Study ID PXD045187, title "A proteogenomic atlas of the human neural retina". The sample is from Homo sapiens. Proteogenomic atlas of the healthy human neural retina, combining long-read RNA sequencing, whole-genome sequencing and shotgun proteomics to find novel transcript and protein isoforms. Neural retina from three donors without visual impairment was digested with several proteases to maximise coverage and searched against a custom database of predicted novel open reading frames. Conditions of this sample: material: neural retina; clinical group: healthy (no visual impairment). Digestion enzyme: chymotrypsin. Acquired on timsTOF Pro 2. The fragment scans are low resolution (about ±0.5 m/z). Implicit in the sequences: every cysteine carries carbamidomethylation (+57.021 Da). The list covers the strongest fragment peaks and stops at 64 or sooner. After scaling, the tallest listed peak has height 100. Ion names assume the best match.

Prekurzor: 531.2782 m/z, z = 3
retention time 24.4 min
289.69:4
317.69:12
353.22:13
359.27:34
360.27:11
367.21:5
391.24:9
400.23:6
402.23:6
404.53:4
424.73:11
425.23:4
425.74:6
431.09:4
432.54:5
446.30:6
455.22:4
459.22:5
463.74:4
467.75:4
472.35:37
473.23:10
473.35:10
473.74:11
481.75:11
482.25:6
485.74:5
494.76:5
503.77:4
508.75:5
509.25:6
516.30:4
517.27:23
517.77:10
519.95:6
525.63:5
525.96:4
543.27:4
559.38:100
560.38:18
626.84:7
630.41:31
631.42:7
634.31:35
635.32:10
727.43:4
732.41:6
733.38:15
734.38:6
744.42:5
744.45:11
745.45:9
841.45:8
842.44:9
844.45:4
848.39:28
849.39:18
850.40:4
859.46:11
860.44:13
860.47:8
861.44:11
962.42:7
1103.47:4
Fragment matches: y(3) (359.27) | y(4) (472.35) | y(5) (559.38) | y(6) (630.41) | y(7) (744.45) | y(8) (859.46) | b(3) (391.24) | b(5) (634.31) | b(5)++ (317.69) | b(6) (733.38) | b(6)++ (367.21) | b(7) (848.39) | b(7)++ (424.73) | b(8) (962.42) | b(8)++ (481.75) | b(9)++ (517.27) | y(7)-NH3 (727.43) | y(8)-H2O (841.45) | y(8)-NH3 (842.44) | b(10)-NH3 (1103.47) | y(3) isotope (360.27) | y(4) isotope (473.23) | y(5) isotope (560.38) | y(6) isotope (631.42) | b(5) isotope (635.32) | b(6) isotope (734.38) | b(7) isotope (849.39)
Proposed peptides:
#1 SFRQDVDNASLARL | 0.99
Mass error: +0.8 ppm | Share of listed intensity explained: 68% | Backbone bonds with an ion: 8 of 13 | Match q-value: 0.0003 | Protein match: Vimentin (VIM, P08670)